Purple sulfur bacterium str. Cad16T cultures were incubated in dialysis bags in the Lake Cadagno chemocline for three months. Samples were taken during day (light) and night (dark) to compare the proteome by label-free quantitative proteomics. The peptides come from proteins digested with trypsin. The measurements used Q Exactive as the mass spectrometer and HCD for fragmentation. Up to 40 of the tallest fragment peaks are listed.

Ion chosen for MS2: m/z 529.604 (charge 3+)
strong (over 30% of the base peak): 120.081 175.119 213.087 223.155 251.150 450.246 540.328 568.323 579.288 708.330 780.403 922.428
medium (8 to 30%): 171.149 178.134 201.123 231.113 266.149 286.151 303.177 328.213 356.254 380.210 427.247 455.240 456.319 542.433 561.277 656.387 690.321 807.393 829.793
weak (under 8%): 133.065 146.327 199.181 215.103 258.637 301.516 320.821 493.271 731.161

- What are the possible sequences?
  HLFGLPDVEEFQR (firm)

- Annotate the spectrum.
  568.323,b5
708.330,y5
579.288,y4
213.087,internal PD
251.150,b2
175.119,y1
780.403,b7
450.246,y3
223.155,a2
922.428,y7
120.081,immonium F
540.328,a5
455.240,b4
286.151,y2-NH3
807.393,y6
690.321,y5-H2O
561.277,y4-H2O
380.210,b3-H2O
427.247,a4
303.177,y2
215.103,internal DV

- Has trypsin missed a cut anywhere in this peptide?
  No.

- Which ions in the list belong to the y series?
  y1, y2, y3, y4, y5, y6 and y7.